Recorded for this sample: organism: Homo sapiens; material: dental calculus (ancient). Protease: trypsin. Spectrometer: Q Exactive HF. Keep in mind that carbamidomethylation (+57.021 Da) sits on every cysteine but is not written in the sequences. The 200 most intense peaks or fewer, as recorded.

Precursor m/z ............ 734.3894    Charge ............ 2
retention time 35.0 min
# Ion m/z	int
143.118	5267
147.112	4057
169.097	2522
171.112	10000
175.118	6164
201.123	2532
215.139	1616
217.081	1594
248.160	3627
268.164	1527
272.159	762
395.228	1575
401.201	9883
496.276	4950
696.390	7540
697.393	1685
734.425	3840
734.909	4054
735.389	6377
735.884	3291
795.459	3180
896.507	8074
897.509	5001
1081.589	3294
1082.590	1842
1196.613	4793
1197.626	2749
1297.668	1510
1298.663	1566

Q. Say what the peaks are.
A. {"143.118": "a2", "147.112": "y1", "171.112": "b2", "201.123": "internal-TV", "217.081": "internal-TD", "248.160": "y2", "272.159": "b3", "395.228": "y3", "496.276": "y4", "696.390": "y6", "697.393": "y6 M+1", "795.459": "y7", "896.507": "y8", "897.509": "y8 M+1", "1081.589": "y10", "1082.590": "y10 M+1", "1196.613": "y11", "1197.626": "y11 M+1", "1297.668": "y12", "1298.663": "y12 M+1"}

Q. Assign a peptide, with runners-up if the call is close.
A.
* VATDGQTVTVTFTK, very high

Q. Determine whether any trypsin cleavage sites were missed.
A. No site was missed.

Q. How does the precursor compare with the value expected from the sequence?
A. Theoretical m/z 734.3881; mass error +1.8 ppm.

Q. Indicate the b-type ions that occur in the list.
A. b2 and b3.

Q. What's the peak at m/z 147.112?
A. The peak at m/z 147.112 comes from y1, that is, the last residue (K), charge 1+.